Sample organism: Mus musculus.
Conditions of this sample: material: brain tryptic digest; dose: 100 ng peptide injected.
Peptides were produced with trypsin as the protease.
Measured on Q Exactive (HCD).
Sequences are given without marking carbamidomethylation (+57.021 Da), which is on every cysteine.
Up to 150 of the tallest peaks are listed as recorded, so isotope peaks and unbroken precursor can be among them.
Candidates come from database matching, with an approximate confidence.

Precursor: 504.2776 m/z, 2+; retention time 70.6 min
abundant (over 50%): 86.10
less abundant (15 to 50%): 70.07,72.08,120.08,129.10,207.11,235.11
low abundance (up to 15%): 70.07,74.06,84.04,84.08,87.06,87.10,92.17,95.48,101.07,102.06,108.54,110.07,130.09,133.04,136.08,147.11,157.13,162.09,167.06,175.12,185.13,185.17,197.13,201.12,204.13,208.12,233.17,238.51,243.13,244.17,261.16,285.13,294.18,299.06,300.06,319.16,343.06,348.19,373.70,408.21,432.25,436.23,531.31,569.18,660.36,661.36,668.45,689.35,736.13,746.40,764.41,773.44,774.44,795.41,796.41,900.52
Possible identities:
* SFLEVLDGK (confidence 0.99)
Modified residues: none; Share of listed intensity explained: 69%; Backbone bonds with an ion: 7 of 8; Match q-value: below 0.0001; Protein: Homer protein homolog 2 (Homer2, Q9QWW1); Location: 328-336; Organism: Mus musculus
Fragment matches: [(86.10, "L/I immonium"), (207.11, "a2"), (120.08, "F immonium"), (72.08, "V immonium"), (235.11, "b2"), (129.10, "y1-H2O"), (773.44, "y7"), (204.13, "y2"), (84.04, "E-H2O immonium"), (660.36, "y6"), (84.08, "K-NH3 immonium"), (147.11, "y1"), (243.13, "int(LE)"), (531.31, "y5"), (208.12, "a2 M+1"), (233.17, "int(FL-CO)"), (774.44, "y7 M+1"), (432.25, "y4"), (130.09, "y1-NH3"), (319.16, "y3"), (661.36, "y6 M+1"), (102.06, "E immonium"), (87.10, "L/I immonium M+1"), (348.19, "b3"), (261.16, "int(FL)")]